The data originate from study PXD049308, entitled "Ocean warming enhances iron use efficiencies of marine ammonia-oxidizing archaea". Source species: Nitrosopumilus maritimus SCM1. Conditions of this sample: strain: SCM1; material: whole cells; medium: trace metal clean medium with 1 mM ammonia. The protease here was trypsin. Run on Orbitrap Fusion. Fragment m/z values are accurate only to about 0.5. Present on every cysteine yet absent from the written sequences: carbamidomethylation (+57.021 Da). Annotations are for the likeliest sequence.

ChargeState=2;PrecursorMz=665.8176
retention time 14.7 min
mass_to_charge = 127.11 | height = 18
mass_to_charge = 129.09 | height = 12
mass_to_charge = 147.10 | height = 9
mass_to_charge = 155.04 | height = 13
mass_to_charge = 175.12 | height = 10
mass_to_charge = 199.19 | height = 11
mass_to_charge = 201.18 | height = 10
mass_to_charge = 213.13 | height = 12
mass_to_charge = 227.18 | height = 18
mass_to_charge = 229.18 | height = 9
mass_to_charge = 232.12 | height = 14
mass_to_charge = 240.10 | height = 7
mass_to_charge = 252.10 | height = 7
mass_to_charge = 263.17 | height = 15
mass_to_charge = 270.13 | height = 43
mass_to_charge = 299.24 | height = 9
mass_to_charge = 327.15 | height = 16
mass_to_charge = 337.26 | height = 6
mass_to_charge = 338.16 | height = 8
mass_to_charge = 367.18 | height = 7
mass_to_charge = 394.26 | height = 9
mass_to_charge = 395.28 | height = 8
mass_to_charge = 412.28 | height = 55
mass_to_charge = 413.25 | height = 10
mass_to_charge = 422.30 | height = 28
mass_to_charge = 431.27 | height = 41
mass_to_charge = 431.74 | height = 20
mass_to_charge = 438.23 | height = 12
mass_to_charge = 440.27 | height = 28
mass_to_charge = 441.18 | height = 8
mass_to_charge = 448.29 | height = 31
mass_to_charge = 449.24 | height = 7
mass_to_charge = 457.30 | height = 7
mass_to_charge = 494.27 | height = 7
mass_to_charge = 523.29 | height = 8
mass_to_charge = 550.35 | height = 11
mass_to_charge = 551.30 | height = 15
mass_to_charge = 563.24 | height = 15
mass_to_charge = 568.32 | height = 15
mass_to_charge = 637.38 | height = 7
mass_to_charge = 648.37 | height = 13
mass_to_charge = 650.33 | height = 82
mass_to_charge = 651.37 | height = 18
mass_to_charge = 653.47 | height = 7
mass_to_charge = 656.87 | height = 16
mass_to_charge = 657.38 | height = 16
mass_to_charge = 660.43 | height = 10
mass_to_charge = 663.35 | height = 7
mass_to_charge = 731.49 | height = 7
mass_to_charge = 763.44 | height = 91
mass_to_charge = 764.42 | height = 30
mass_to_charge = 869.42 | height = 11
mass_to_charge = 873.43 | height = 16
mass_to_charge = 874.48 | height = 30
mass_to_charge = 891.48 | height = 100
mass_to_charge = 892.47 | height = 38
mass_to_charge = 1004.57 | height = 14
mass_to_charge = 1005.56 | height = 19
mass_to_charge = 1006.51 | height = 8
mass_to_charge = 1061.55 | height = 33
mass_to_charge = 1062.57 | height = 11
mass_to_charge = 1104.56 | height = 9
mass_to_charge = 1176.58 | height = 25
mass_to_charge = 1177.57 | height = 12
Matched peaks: y1 +R at 175.12 | y2 +G at 232.12 | y4 +SE at 448.29 | y5 +D at 563.24 | y6 +S at 650.33 | y7 +L at 763.44 | y8 +Q at 891.48 | y9 +L at 1004.57 | y10 +G at 1061.55 | y11 +D at 1176.58 | y12++ +P at 637.38 | b2 +GP at 155.04 | b3 +D at 270.13 | b4 +G at 327.15 | b5 +L at 440.27 | b6 +Q at 568.32 | y4-NH3 at 431.27 | y8-H2O at 873.43 | y8-NH3 at 874.48 | b3-H2O at 252.10 | b5-H2O at 422.30 | b6-H2O at 550.35 | b6-NH3 at 551.30 | b7-H2O at 663.35 | a2 at 127.11 | a4 at 299.24 | a5 at 412.28 | a7 at 653.47 | precursor-H2O++ at 656.87 | b5 M+1 at 441.18 | y4 M+1 at 449.24 | y6 M+1 at 651.37 | y7 M+1 at 764.42 | y8 M+1 at 892.47 | y10 M+1 at 1062.57 | y11 M+1 at 1177.57
Likeliest peptide: GPDGLQLSDSEGR [very high]
Mods: none; Chemical formula: C53H87N17O23; Calculated monoisotopic mass: 1329.6161 Da; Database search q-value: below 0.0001; Protein match: Flap endonuclease 1 (fen, A9A4B0); Location: 41-53; Organism: Nitrosopumilus maritimus